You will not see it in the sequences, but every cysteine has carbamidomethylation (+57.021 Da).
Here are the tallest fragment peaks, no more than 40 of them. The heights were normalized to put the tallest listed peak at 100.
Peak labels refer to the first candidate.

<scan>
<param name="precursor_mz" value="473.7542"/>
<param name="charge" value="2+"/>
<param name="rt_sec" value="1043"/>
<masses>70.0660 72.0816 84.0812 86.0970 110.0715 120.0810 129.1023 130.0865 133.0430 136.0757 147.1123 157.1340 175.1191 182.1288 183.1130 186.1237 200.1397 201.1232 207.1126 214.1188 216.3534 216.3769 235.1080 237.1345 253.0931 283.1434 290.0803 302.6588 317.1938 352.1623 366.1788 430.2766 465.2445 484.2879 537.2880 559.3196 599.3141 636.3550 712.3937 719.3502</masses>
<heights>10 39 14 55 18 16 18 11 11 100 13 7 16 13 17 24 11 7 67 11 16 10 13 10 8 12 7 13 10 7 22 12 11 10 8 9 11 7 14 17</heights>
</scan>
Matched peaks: 147.11 -> y1, 484.29 -> y4, 599.31 -> y5, 712.39 -> y6, 235.11 -> b2, 129.10 -> y1-H2O, 130.09 -> y1-NH3, 207.11 -> a2, 465.24 -> precursor-NH3^2, 183.11 -> internal VT-H2O, 201.12 -> internal VT, 237.13 -> internal HV, 253.09 -> internal DH, 352.16 -> internal DHV, 366.18 -> internal LDH, 72.08 -> imm(V), 84.08 -> imm(K-NH3), 86.10 -> imm(L/I), 110.07 -> imm(H), 136.08 -> imm(Y)
Sequence: AYLDHVTK (0.99)
Precursor mass error: +2.0 ppm; Explained intensity: 66%; Protein match: Coatomer subunit beta (EmuJ_000777200, A0A068Y5X9); Protein positions: 910-917; Taxon: Echinococcus multilocularis; Observed mass: 945.494 Da; Residues the ladder does not order: A1-Y2, H5-T7

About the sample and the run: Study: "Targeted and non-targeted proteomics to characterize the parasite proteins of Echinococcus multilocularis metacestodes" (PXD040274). Organism: Echinococcus multilocularis. Enzyme used for proteolysis: trypsin. Fragmentation technique: HCD.